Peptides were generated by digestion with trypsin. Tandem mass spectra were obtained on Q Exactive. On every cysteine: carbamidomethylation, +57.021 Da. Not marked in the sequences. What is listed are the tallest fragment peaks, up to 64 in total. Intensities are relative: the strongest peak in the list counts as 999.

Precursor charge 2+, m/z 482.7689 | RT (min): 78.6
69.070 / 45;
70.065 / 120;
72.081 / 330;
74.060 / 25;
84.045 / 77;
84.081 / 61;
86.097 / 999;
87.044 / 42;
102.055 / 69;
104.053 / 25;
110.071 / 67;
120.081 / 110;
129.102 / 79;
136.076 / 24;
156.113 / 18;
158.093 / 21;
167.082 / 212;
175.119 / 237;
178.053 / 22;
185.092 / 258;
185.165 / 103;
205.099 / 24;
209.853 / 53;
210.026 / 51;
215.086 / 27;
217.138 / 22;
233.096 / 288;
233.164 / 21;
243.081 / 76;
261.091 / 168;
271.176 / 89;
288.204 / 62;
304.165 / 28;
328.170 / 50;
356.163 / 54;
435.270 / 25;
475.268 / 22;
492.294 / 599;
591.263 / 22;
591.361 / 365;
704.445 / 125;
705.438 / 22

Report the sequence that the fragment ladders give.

The 2+ precursor at m/z 482.7689 corresponds to a neutral mass of 963.523 Da.

Reading from the C-terminal end, the y series starts at water plus a proton (19.018):
y1 175.119: +156.101 = R
y2 288.204: +113.085 = L/I
y3 435.270: +147.066 = F
y4 492.294: +57.024 = G
y5 591.361: +99.067 = V
y6 704.445: +113.084 = L/I
Gap from the last y ion to MH+: 260.09 = a gap, perhaps E + M

Reading, N- to C-terminus: <gap 260.09>LVGFLR (unresolved stretches are given as masses). L = Leu or Ile.

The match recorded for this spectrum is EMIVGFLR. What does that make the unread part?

- EM: calculated 260.083, observed 260.09
The peptide's calculated mass is 963.521 Da.

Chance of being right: 0.99
Ions assigned: y1+ at 175.119, y2+ at 288.204, y3+ at 435.270, y4+ at 492.294, y5+ at 591.361, y6+ at 704.445, b2+ at 261.091, y1-NH3+ at 158.093, y2-NH3+ at 271.176, y4-NH3+ at 475.268, b2-H2O+ at 243.081, b3-H2O+ at 356.163, a1+ at 102.055, a2+ at 233.096, int(GF) at 205.099, int(VGF) at 304.165, Imm-V at 72.081, Imm-E-H2O at 84.045, Imm-L/I at 86.097, Imm-M at 104.053, Imm-F at 120.081